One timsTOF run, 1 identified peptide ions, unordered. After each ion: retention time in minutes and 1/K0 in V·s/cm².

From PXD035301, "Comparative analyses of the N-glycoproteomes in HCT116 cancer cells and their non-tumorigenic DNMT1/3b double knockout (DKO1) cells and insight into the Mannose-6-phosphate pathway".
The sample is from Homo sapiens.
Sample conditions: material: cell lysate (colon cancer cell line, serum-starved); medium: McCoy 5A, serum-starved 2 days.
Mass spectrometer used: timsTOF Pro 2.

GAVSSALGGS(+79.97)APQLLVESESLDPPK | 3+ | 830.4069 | 90.0 min | 0.981